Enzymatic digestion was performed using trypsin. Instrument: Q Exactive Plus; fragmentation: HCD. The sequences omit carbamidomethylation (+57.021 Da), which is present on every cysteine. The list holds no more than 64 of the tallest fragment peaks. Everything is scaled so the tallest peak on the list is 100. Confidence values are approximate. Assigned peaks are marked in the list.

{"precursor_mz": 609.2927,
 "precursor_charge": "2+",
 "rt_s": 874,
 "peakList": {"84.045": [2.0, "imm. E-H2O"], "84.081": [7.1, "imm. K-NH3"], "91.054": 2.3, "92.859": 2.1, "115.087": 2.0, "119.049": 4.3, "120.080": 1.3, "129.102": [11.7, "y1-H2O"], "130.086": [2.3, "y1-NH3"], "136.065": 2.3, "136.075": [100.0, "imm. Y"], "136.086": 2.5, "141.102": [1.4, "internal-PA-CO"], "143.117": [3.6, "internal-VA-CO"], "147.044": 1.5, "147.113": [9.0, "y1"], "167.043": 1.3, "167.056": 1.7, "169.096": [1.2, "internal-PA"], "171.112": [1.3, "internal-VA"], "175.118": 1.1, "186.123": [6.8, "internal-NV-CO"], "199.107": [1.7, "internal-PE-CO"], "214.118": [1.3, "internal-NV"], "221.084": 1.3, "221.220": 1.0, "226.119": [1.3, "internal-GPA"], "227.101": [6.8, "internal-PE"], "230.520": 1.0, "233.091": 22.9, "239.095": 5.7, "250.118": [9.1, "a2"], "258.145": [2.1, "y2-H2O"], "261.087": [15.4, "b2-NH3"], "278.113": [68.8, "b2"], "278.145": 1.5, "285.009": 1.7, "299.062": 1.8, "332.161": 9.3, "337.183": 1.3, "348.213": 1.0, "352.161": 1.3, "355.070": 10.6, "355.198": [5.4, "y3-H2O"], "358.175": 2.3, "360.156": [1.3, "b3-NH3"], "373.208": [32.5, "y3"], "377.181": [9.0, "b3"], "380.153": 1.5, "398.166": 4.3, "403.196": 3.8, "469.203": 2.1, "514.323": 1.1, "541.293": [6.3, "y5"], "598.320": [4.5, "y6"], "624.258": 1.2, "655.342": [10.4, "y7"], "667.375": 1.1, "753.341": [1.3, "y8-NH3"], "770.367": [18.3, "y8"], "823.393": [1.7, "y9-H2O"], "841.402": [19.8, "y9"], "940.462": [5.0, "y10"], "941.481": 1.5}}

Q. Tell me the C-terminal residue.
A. The residue is lysine (K).

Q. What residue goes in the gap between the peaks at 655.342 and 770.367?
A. The gap equals 115.025 and corresponds to asparagine (N) with deamidation, which has a residue mass of 115.027.

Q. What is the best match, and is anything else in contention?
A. YNVAN[+0.9840]GGPAPEK (prob. 99%)

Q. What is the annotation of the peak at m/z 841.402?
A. The ion y9 gives the peak at m/z 841.402; it corresponds to the last 9 residues (ANGGPAPEK), charge 1+.

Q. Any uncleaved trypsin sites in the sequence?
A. It has none.

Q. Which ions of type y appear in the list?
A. y1, y3, y5, y6, y7, y8, y9 and y10.